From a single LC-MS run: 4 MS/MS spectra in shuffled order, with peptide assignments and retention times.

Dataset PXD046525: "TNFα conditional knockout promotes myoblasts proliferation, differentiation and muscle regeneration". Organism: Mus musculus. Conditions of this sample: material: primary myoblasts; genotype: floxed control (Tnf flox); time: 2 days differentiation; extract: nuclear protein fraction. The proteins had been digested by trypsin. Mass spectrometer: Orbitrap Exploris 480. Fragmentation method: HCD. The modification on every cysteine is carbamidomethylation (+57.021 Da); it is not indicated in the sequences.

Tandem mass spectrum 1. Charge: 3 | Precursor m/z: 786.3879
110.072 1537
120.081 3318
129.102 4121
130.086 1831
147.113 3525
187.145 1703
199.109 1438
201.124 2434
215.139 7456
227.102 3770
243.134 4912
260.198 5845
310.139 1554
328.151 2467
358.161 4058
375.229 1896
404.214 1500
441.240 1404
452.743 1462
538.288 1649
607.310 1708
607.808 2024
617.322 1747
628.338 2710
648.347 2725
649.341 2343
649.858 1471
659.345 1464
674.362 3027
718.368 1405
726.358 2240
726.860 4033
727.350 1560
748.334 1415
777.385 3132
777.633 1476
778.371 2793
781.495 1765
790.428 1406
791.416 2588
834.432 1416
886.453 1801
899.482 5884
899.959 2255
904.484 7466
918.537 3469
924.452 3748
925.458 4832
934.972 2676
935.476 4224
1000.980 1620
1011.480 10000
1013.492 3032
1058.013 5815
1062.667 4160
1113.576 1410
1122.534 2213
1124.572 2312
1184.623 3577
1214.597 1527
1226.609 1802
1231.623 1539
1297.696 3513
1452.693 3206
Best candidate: IEDMAMMTHLHEPAVLYN[+0.9840]LK, 0.99
Assignments:
110.072 1537 [Imm-H]
120.081 3318 [n/a]
129.102 4121 [y1-H2O]
130.086 1831 [y1-NH3]
147.113 3525 [y1]
187.145 1703 [n/a]
199.109 1438 [n/a]
201.124 2434 [n/a]
215.139 7456 [a2]
227.102 3770 [n/a]
243.134 4912 [b2]
260.198 5845 [y2]
310.139 1554 [n/a]
328.151 2467 [n/a]
358.161 4058 [b3]
375.229 1896 [y3]
404.214 1500 [n/a]
441.240 1404 [n/a]
452.743 1462 [n/a]
538.288 1649 [y4]
607.310 1708 [n/a]
607.808 2024 [n/a]
617.322 1747 [n/a]
628.338 2710 [n/a]
648.347 2725 [n/a]
649.341 2343 [n/a]
649.858 1471 [n/a]
659.345 1464 [internal PAVLYN[+0.9840]]
674.362 3027 [n/a]
718.368 1405 [n/a]
726.358 2240 [n/a]
726.860 4033 [n/a]
727.350 1560 [n/a]
748.334 1415 [n/a]
777.385 3132 [n/a]
777.633 1476 [n/a]
778.371 2793 [n/a]
781.495 1765 [n/a]
790.428 1406 [n/a]
791.416 2588 [n/a]
834.432 1416 [n/a]
886.453 1801 [n/a]
899.482 5884 [n/a]
899.959 2255 [n/a]
904.484 7466 [n/a]
918.537 3469 [y8]
924.452 3748 [n/a]
925.458 4832 [n/a]
934.972 2676 [y16^2+]
935.476 4224 [y16^2+ M+1]
1000.980 1620 [n/a]
1011.480 10000 [n/a]
1013.492 3032 [n/a]
1058.013 5815 [y18^2+]
1062.667 4160 [n/a]
1113.576 1410 [n/a]
1122.534 2213 [y19^2+]
1124.572 2312 [n/a]
1184.623 3577 [y10]
1214.597 1527 [n/a]
1226.609 1802 [n/a]
1231.623 1539 [n/a]
1297.696 3513 [y11]
1452.693 3206 [n/a]
Elution time: 68.8 minutes

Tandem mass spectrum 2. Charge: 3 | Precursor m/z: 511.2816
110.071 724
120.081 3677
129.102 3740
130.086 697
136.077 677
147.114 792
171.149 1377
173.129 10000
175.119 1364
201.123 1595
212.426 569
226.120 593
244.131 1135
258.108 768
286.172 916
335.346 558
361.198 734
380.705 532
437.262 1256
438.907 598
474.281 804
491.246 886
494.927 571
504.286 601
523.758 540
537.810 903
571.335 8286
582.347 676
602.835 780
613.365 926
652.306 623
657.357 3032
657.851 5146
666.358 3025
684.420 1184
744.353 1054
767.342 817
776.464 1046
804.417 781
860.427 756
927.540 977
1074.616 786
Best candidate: SIQEFDKLPLWR, 0.99
Assignments:
110.071 724 [n/a]
120.081 3677 [Imm-F]
129.102 3740 [n/a]
130.086 697 [n/a]
136.077 677 [n/a]
147.114 792 [n/a]
171.149 1377 [n/a]
173.129 10000 [a2]
175.119 1364 [y1]
201.123 1595 [b2]
212.426 569 [n/a]
226.120 593 [n/a]
244.131 1135 [internal DK]
258.108 768 [internal QE]
286.172 916 [y4^2+]
335.346 558 [n/a]
361.198 734 [y2]
380.705 532 [n/a]
437.262 1256 [n/a]
438.907 598 [n/a]
474.281 804 [y3]
491.246 886 [n/a]
494.927 571 [n/a]
504.286 601 [n/a]
523.758 540 [n/a]
537.810 903 [y8^2+]
571.335 8286 [y4]
582.347 676 [n/a]
602.835 780 [n/a]
613.365 926 [n/a]
652.306 623 [n/a]
657.357 3032 [y10-H2O^2+]
657.851 5146 [y10-NH3^2+]
666.358 3025 [y10^2+]
684.420 1184 [y5]
744.353 1054 [n/a]
767.342 817 [n/a]
776.464 1046 [n/a]
804.417 781 [n/a]
860.427 756 [n/a]
927.540 977 [y7]
1074.616 786 [y8]
Elution time: 71.3 minutes

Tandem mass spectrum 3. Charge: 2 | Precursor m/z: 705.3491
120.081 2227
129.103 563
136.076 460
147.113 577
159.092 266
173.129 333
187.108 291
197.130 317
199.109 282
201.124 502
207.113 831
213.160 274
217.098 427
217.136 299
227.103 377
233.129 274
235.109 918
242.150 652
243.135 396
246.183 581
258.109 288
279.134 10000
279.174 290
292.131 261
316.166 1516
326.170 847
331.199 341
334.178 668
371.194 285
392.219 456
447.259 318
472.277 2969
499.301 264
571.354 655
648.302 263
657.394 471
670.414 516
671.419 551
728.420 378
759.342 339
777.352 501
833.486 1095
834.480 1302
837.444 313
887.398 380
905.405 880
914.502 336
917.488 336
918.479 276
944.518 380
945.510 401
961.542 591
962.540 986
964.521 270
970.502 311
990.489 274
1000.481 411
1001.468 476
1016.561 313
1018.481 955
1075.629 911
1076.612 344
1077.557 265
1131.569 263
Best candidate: SFGDLQEQILPY, 0.99
Assignments:
120.081 2227 [Imm-F]
129.103 563 [n/a]
136.076 460 [Imm-Y]
147.113 577 [n/a]
159.092 266 [n/a]
173.129 333 [n/a]
187.108 291 [n/a]
197.130 317 [n/a]
199.109 282 [n/a]
201.124 502 [n/a]
207.113 831 [a2]
213.160 274 [n/a]
217.098 427 [b2-H2O]
217.136 299 [n/a]
227.103 377 [n/a]
233.129 274 [n/a]
235.109 918 [b2]
242.150 652 [internal LQ]
243.135 396 [n/a]
246.183 581 [n/a]
258.109 288 [internal QE]
279.134 10000 [y2]
279.174 290 [n/a]
292.131 261 [b3]
316.166 1516 [n/a]
326.170 847 [n/a]
331.199 341 [n/a]
334.178 668 [n/a]
371.194 285 [internal LQE]
392.219 456 [y3]
447.259 318 [n/a]
472.277 2969 [n/a]
499.301 264 [n/a]
571.354 655 [n/a]
648.302 263 [b6]
657.394 471 [n/a]
670.414 516 [n/a]
671.419 551 [n/a]
728.420 378 [n/a]
759.342 339 [b7-H2O]
777.352 501 [b7]
833.486 1095 [n/a]
834.480 1302 [n/a]
837.444 313 [n/a]
887.398 380 [b8-H2O]
905.405 880 [b8]
914.502 336 [n/a]
917.488 336 [n/a]
918.479 276 [n/a]
944.518 380 [n/a]
945.510 401 [n/a]
961.542 591 [n/a]
962.540 986 [n/a]
964.521 270 [n/a]
970.502 311 [n/a]
990.489 274 [a9]
1000.481 411 [b9-H2O]
1001.468 476 [b9-NH3]
1016.561 313 [n/a]
1018.481 955 [b9]
1075.629 911 [n/a]
1076.612 344 [n/a]
1077.557 265 [n/a]
1131.569 263 [b10]
Elution time: 82.8 minutes

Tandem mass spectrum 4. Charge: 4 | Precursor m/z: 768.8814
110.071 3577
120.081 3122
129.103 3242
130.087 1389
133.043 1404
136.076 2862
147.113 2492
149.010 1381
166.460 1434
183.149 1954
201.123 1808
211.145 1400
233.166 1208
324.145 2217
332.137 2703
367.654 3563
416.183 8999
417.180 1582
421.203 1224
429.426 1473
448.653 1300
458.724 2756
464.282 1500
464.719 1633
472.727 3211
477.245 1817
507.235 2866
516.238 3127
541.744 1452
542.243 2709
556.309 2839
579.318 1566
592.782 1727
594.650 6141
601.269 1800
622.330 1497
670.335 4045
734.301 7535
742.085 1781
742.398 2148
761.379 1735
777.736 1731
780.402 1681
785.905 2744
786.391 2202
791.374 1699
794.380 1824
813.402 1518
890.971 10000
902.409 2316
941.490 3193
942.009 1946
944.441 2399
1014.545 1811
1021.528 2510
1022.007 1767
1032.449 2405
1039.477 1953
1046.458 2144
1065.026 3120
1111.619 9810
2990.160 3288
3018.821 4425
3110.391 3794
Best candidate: HWHSDAPLSCTPLNCGKPPPIQN[+0.9840]GFLK, 0.98
Assignments:
110.071 3577 [Imm-H]
120.081 3122 [Imm-F]
129.103 3242 [y1-H2O]
130.087 1389 [y1-NH3]
133.043 1404 [Imm-C(cam)]
136.076 2862 [n/a]
147.113 2492 [y1]
149.010 1381 [n/a]
166.460 1434 [n/a]
183.149 1954 [internal PL-CO]
201.123 1808 [internal LS]
211.145 1400 [internal PL]
233.166 1208 [n/a]
324.145 2217 [b2]
332.137 2703 [b5^2+]
367.654 3563 [b6^2+]
416.183 8999 [b7^2+]
417.180 1582 [n/a]
421.203 1224 [n/a]
429.426 1473 [n/a]
448.653 1300 [n/a]
458.724 2756 [n/a]
464.282 1500 [y4]
464.719 1633 [n/a]
472.727 3211 [b8^2+]
477.245 1817 [n/a]
507.235 2866 [b9-H2O^2+]
516.238 3127 [b9^2+]
541.744 1452 [n/a]
542.243 2709 [internal PLNCG]
556.309 2839 [y10^2+]
579.318 1566 [y5]
592.782 1727 [n/a]
594.650 6141 [n/a]
601.269 1800 [n/a]
622.330 1497 [n/a]
670.335 4045 [internal PLNCGK]
734.301 7535 [b6]
742.085 1781 [n/a]
742.398 2148 [n/a]
761.379 1735 [n/a]
777.736 1731 [n/a]
780.402 1681 [y21^3+]
785.905 2744 [y14^2+]
786.391 2202 [n/a]
791.374 1699 [n/a]
794.380 1824 [n/a]
813.402 1518 [n/a]
890.971 10000 [y16^2+]
902.409 2316 [n/a]
941.490 3193 [y17^2+]
942.009 1946 [n/a]
944.441 2399 [b8]
1014.545 1811 [y9]
1021.528 2510 [y18^2+]
1022.007 1767 [n/a]
1032.449 2405 [n/a]
1039.477 1953 [n/a]
1046.458 2144 [n/a]
1065.026 3120 [y19^2+]
1111.619 9810 [y10]
2990.160 3288 [n/a]
3018.821 4425 [n/a]
3110.391 3794 [n/a]
Elution time: 58.8 minutes